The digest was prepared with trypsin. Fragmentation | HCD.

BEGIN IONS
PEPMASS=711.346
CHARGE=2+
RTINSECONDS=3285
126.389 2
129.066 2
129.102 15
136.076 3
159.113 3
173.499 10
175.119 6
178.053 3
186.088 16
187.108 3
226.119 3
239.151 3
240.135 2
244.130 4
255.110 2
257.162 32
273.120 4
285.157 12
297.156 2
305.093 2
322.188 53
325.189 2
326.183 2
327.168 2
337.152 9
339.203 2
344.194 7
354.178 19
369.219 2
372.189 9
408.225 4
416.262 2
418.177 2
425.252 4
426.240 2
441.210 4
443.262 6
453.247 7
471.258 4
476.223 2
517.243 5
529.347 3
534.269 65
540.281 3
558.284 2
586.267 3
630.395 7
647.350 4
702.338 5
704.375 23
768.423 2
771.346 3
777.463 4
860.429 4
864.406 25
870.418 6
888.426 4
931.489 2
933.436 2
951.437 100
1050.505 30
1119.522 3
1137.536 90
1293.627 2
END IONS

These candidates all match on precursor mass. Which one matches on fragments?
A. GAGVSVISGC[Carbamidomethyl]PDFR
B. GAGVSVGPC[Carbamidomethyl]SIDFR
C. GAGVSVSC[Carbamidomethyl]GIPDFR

Pick C, GAGVSVSC[Carbamidomethyl]GIPDFR.

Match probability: 99%
Fragment assignments: 129.066 is b(2), 159.113 is int. VS-CO, 175.119 is y(1), 186.088 is b(3), 187.108 is int. VS, 226.119 is int. GVS-H2O, 244.130 is int. GVS, 257.162 is a(4), 285.157 is b(4), 305.093 is int. SC[Carbamidomethyl]G, 322.188 is y(2), 344.194 is a(5), 354.178 is b(5)-H2O, 372.189 is b(5), 418.177 is int. SC[Carbamidomethyl]GI, 443.262 is a(6), 453.247 is b(6)-H2O, 471.258 is b(6), 476.223 is y(8) 2+, 517.243 is y(4)-NH3, 534.269 is y(4), 540.281 is b(7)-H2O, 558.284 is b(7), 647.350 is y(5), 702.338 is prec-H2O 2+, 704.375 is y(6), 860.429 is a(10), 864.406 is y(7), 870.418 is b(10)-H2O, 888.426 is b(10), 933.436 is y(8)-H2O, 951.437 is y(8), 1050.505 is y(9), 1119.522 is y(10)-H2O, 1137.536 is y(10), 1293.627 is y(12)